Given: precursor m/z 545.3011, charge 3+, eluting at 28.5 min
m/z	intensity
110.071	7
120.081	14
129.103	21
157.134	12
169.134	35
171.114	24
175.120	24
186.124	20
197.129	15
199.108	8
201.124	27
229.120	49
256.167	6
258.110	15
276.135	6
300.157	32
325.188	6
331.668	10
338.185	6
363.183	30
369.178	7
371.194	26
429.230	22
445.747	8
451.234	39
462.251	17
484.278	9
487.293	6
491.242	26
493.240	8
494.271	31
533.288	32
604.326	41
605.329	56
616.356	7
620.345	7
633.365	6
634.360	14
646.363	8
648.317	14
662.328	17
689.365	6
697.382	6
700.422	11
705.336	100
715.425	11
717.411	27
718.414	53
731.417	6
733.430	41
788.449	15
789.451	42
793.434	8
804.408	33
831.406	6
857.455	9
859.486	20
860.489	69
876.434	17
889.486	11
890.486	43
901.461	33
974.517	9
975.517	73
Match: TGKIFSVPVGDAVMGR
Assignment confidence: 0.99
Modified residues: none; Bonds covered: 9 of 15
Explained peaks: 705.336 [y7] | 733.430 [b7] | 451.234 [y9++] | 901.461 [y9] | 804.408 [y8] | 533.288 [y5] | 363.183 [y3] | 175.120 [y1] | 462.251 [y4] | 120.081 [immonium F] | 634.360 [b6] | 648.317 [y6] | 369.178 [internal PVGD]
Likely interfering peptide: IDAALLQGMR (2+), giving 229.120 [b2] | 300.157 [b3] | 371.194 [b4] | 484.278 [b5] | 491.242 [y4] | 604.326 [y5] | 717.411 [y6] | 788.449 [y7] | 859.486 [y8] | 974.517 [y9]

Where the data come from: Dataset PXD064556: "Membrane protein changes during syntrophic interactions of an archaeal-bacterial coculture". Organisms in this study: Nitratidesulfovibrio vulgaris str. Hildenborough and Methanococcus maripaludis S2. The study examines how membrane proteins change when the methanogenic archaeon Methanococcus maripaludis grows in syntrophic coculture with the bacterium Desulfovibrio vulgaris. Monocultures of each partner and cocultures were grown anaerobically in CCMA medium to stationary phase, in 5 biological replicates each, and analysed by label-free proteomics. Sample conditions: material: whole cells; medium: CCMA medium, anaerobic, 37 °C; time: stationary phase. Proteolysis was carried out with trypsin. The instrument in this experiment was Orbitrap Exploris 480; ions were fragmented by HCD.